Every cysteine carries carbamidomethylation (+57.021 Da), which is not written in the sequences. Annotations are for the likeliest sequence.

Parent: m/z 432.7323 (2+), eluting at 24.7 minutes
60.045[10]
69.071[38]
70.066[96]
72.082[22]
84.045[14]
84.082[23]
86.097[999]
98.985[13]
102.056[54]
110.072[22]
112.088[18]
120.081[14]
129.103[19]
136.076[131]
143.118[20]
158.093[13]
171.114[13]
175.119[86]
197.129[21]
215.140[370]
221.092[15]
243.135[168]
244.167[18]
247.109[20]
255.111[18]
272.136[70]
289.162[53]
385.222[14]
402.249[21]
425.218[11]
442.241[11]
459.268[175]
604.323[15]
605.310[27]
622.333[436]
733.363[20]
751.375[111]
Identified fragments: 175.119 is y1, 289.162 is y2, 402.249 is y3, 459.268 is y4, 622.333 is y5, 751.375 is y6, 243.135 is b2, 158.093 is y1-NH3, 272.136 is y2-NH3, 385.222 is y3-NH3, 442.241 is y4-NH3, 605.310 is y5-NH3, 733.363 is y6-H2O, 215.140 is a2, 143.118 is GI-CO internal, 171.114 is GI internal, 221.092 is YG internal, 84.045 is immonium E-H2O, 86.097 is immonium L/I, 102.056 is immonium E, 112.088 is immonium R-NH3, 136.076 is immonium Y
Proposed sequence: IEYGINR
Assignment confidence: 0.99
Alternative assignments: nothing close
Chemical formula: C38H61N11O12
Calculated mass: 863.4501 Da
Precursor error: -0.1 ppm
Source protein: Glutathione S-transferase (FUG_LOCUS511876, A0A4U9EYM9)
Protein positions: 148-154
Order not shown by the fragments: none

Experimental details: Taxon: Fusarium graminearum. Recorded for this sample: extract: stress granule-enriched fraction. The protease used was trypsin. MS/MS acquired on Q Exactive.